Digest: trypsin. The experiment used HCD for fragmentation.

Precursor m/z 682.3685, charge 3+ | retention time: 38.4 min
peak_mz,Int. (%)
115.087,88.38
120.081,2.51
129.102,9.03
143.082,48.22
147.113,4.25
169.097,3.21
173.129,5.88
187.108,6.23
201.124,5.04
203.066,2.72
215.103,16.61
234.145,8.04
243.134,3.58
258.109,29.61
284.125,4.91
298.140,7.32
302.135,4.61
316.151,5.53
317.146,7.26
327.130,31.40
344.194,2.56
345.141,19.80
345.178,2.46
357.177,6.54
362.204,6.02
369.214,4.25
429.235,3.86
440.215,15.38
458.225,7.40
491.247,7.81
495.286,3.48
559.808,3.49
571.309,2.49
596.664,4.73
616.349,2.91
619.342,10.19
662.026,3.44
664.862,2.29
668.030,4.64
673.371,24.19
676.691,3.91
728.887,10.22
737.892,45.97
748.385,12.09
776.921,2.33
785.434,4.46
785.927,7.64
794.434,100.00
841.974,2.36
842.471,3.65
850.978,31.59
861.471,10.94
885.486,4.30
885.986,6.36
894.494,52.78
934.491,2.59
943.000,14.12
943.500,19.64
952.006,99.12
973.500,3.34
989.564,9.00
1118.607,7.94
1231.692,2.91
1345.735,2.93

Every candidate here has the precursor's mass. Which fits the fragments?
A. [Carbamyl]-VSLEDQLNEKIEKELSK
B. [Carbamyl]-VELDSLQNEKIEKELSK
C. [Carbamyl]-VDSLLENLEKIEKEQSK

Answer: C, [Carbamyl]-VDSLLENLEKIEKEQSK. Ion matches (b and y): 4 for A, 6 for B and 25 for C.

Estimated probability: 99%
Fragment ions: y13++ = 794.434; y16++ = 952.006; a1 = 115.087; y15++ = 894.494; b1 = 143.082; y12++ = 737.892; y14++ = 850.978; b3-H2O = 327.130; b2 = 258.109; y11++ = 673.371; b3 = 345.141; y16-NH3++ = 943.500; b4-H2O = 440.215; y16-H2O++ = 943.000; y6 = 748.385; y7 = 861.471; y12-H2O++ = 728.887; y5 = 619.342; y1-H2O = 129.102; y8 = 989.564; y2 = 234.145; y9 = 1118.607; y4 = 491.247; y13-NH3++ = 785.927; b4 = 458.225; DSL-H2O internal = 298.140; a3 = 317.146; LEN internal = 357.177; y15-NH3++ = 885.986; y3 = 362.204; SL-CO internal = 173.129; DSL internal = 316.151; SL internal = 201.124; y15+++ = 596.664; y13-H2O++ = 785.434; y15-H2O++ = 885.486; y1 = 147.113; precursor-NH3+++ = 676.691; DSLL internal = 429.235; y14-NH3++ = 842.471; LE internal = 243.134; y9++ = 559.808; y8++ = 495.286; y11 = 1345.735; y10++ = 616.349; y10 = 1231.692; DS internal = 203.066; y3-H2O = 344.194; b5 = 571.309; y3-NH3 = 345.178; y14-H2O++ = 841.974; y11-NH3++ = 664.862